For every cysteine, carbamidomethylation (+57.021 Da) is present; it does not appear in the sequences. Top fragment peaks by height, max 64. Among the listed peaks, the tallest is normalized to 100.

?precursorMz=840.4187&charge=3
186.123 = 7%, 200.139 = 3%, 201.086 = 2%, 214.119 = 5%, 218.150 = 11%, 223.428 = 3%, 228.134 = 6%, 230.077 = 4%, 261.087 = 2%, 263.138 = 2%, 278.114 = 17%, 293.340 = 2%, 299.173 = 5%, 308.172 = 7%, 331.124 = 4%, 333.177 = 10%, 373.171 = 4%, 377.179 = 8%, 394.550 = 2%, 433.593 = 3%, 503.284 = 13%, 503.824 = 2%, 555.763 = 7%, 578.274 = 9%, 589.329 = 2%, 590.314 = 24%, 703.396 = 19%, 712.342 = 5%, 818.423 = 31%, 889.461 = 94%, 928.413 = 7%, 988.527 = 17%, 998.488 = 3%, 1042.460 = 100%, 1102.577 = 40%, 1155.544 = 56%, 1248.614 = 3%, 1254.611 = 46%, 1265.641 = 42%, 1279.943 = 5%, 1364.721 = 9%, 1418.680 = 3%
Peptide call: GLHPSGYTDNIVYNVADLSGLDAK
Probability correct: 99%
Competing matches: none
Elemental formula: C111H171N29O38
Calculated monoisotopic mass: 2518.2340 Da
Share of listed intensity explained: 92%
Bond coverage: 15 of 23
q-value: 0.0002
From protein: Large ribosomal subunit protein eL32 (rpl32e, A0A060HFU5)
Protein's organism: Nitrososphaera viennensis
Precursor neutral mass: 2518.234 Da
Order not fixed by the main ion series: G1-H3, P4-Y7, T8-D9, G20-L21, A23-K24
Marked peaks: 218.150 y2+ | 333.177 y3+ | 503.284 y5+ | 590.314 y6+ | 703.396 y7+ | 818.423 y8+ | 889.461 y9+ | 988.527 y10+ | 1102.577 y11+ | 1265.641 y12+ | 308.172 b3+ | 712.342 b7+ | 928.413 b9+ | 1042.460 b10+ | 1155.544 b11+ | 578.274 b11++ | 1254.611 b12+ | 200.139 y2-H2O+ | 1248.614 y12-NH3+ | 186.123 int(NV-CO) | 214.119 int(NV) | 228.134 int(NI) | 230.077 int(DN) | 263.138 int(VY) | 278.114 int(YN) | 331.124 int(TDN) | 373.171 int(DLSG) | 377.179 int(VYN)

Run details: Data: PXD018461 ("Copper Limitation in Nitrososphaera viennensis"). Biological source: Nitrososphaera viennensis EN76. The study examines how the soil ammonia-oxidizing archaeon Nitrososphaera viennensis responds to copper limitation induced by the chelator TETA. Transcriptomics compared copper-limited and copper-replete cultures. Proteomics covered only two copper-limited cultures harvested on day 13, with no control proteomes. Protease: trypsin. The instrument was Q Exactive Plus. Fragment peaks have been charge-reduced to 1+ wherever their charge could be determined.